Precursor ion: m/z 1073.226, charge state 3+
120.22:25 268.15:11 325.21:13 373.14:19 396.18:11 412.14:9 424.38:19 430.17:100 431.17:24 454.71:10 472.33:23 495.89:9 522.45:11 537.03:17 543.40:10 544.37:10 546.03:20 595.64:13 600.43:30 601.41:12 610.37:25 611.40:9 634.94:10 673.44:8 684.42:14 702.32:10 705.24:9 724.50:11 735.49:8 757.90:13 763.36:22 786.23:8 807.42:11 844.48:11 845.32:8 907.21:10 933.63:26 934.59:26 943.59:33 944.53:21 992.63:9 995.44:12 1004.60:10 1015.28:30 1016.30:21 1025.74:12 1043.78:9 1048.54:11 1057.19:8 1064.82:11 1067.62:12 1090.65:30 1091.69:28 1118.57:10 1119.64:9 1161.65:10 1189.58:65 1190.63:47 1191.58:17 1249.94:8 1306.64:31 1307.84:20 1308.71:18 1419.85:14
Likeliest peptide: TTRQDELVFVPLGGVGEIGMNAGLYGIGPEK - very high
Monoisotopic mass: 3216.6489 Da | Explained intensity: 58% | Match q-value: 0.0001 | Precursor neutral mass: 3216.656 Da | Stretches of unproven order: T1-L7, P11-V15, G16-E17, G19-M20, G23-L24, P29-K31
Identified fragments: 430.17 -> y4 | 1189.58 -> b10 | 1190.63 -> b10 iso1 | 943.59 -> b8 | 1306.64 -> y13 | 600.43 -> y6 | 1090.65 -> b9 | 1015.28 -> y21(2+) | 933.63 -> y9 | 120.22 -> immonium F | 431.17 -> y4 iso1 | 472.33 -> b8(2+) | 763.36 -> y7 | 944.53 -> b8 iso1 | 546.03 -> b9(2+) | 373.14 -> y3 | 1419.85 -> y14 | 595.64 -> b10(2+) | 601.41 -> y6 iso1 | 1064.82 -> y22(2+) | 844.48 -> b7 | 807.42 -> b15(2+) | 543.40 -> y5 | 1118.57 -> y11 | 1161.65 -> a10 | 1004.60 -> y10 | 412.14 -> y4-H2O

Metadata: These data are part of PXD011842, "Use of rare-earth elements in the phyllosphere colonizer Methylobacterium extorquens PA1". The sample comes from Methylorubrum extorquens PA1. Sample conditions: strain: PA1; material: bacterial cells. Enzymatic digestion was performed using trypsin. Mass spectrometer: Orbitrap Fusion. Fragmentation method: HCD. MS2 resolution: low (0.5 m/z tolerance).